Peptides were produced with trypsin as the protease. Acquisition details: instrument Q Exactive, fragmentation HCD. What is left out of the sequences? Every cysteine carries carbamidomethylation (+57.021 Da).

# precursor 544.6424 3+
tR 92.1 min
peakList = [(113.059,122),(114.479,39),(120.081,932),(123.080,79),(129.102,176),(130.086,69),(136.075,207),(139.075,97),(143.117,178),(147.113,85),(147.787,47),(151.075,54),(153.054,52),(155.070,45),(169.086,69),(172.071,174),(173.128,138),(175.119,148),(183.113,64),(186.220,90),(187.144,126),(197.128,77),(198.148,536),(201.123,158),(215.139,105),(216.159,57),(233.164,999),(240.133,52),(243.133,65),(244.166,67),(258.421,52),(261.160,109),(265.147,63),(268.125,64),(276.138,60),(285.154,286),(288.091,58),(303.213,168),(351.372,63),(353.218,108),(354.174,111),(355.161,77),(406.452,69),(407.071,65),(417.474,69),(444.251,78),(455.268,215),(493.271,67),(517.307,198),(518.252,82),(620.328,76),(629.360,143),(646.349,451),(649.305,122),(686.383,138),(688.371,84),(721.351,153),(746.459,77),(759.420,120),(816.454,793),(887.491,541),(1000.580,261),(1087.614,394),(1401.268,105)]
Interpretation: FINGLSLAGIEVDRK - high, 99%
Modified residues: none
Formula: C73H122N20O22
Mass error: +0.7 ppm
Explained intensity: 61%
Cleavages seen: 10 of 14
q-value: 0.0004
Order not shown by the fragments: F1-I2, G4-L5, G9-I10, V12-D13
Peak assignments:
* 147.113 = y1+
* 303.213 = y2+
* 517.307 = y4+
* 646.349 = y5+
* 887.491 = y8+
* 444.251 = y8++
* 1000.580 = y9+
* 1087.614 = y10+
* 629.360 = y12++
* 686.383 = y13++
* 261.160 = b2+
* 816.454 = b8+
* 129.102 = y1-H2O+
* 130.086 = y1-NH3+
* 233.164 = a2+
* 172.071 = int. NG
* 173.128 = int. LS-CO
* 183.113 = int. LS-H2O
* 201.123 = int. LS
* 215.139 = int. IE-CO
* 243.133 = int. IE
* 285.154 = int. ING
* 120.081 = imm. F